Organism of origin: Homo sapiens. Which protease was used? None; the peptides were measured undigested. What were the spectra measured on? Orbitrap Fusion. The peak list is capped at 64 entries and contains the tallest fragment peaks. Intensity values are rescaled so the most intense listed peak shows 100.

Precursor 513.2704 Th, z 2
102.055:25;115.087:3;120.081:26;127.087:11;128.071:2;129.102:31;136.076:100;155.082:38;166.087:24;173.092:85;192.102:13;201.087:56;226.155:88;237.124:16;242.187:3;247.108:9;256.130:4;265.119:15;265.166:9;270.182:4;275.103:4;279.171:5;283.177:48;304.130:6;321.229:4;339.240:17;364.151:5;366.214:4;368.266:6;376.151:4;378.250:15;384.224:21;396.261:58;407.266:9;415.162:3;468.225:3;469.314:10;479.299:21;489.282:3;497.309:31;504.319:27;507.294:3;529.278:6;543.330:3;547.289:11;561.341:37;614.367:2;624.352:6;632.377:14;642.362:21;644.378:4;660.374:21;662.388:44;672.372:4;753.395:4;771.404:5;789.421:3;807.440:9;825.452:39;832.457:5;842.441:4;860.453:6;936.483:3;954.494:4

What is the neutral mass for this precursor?
1024.526 Da = 2 × (m/z − 1.00728).

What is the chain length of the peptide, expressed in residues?
Peptide length = 9 residues.

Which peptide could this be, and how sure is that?
AEYTGPKLF, 0.99

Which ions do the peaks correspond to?
102.06 is Imm-E, 120.08 is Imm-F, 127.09 is internal GP-28, 136.08 is Imm-Y, 155.08 is internal GP, 166.09 is y1, 173.09 is a2, 201.09 is b2, 226.16 is internal PK, 237.12 is internal YT-28, 242.19 is internal KL, 247.11 is internal YT-18, 256.13 is internal TGP, 265.12 is internal YT, 279.17 is y2, 283.18 is internal GPK, 339.24 is internal PKL, 364.15 is b3, 384.22 is internal TGPK, 396.26 is internal GPKL, 407.27 is y3, 504.32 is y4, 561.34 is y5, 644.38 is y6-18, 662.39 is y6, 807.44 is y7-18, 825.45 is y7, 832.46 is a8, 842.44 is b8-18, 860.45 is b8, 936.48 is y8-18, 954.49 is y8

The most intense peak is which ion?
mz=136.076; ion=Imm-Y; description=the immonium ion of tyrosine

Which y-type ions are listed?
y1, y2, y3, y4, y5, y6, y7 and y8.